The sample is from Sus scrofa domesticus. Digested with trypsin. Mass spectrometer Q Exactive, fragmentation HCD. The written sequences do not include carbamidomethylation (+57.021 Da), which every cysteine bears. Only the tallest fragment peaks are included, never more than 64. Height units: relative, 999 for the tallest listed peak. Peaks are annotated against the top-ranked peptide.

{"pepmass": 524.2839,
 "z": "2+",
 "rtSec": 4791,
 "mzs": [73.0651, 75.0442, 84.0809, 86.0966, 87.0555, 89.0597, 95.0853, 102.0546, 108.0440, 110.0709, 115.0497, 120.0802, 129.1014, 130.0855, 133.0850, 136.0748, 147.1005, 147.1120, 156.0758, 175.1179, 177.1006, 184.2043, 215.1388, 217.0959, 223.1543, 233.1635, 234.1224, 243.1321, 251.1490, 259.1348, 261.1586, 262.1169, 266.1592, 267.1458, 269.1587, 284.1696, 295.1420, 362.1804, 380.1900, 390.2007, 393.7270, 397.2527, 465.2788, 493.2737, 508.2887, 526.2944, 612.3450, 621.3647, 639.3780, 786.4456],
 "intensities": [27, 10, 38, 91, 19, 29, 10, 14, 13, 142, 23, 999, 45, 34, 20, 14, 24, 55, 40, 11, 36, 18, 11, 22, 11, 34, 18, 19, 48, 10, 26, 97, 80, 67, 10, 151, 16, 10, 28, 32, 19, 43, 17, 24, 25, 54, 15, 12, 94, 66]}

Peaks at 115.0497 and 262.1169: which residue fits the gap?
Taking the difference yields 147.0672, in agreement with phenylalanine (F), residue mass 147.0684.

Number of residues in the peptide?
The peptide is 9 residues long.

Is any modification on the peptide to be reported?
None.

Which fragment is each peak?
147.11 (y1 +K), 284.17 (y2 +H), 397.25 (y3 +I), 526.29 (y4 +E), 639.38 (y5 +L), 786.45 (y6 +F), 393.73 (y6^2), 115.05 (b2 +GG), 262.12 (b3 +F), 129.10 (y1-H2O), 130.09 (y1-NH3), 266.16 (y2-H2O), 267.15 (y2-NH3), 508.29 (y4-H2O), 621.36 (y5-H2O), 87.06 (a2), 234.12 (a3), 215.14 (int(LE-CO)), 223.15 (int(IH-CO)), 233.16 (int(FL-CO)), 243.13 (int(LE)), 251.15 (int(IH)), 261.16 (int(FL)), 295.14 (int(FF)), 362.18 (int(EIH-H2O)), 380.19 (int(EIH)), 390.20 (int(FLE)), 493.27 (int(LEIH)), 84.08 (imm. K-NH3), 86.10 (imm. L/I), 102.05 (imm. E), 110.07 (imm. H), 120.08 (imm. F)

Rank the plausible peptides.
{"GGFFLEIHK": 0.99}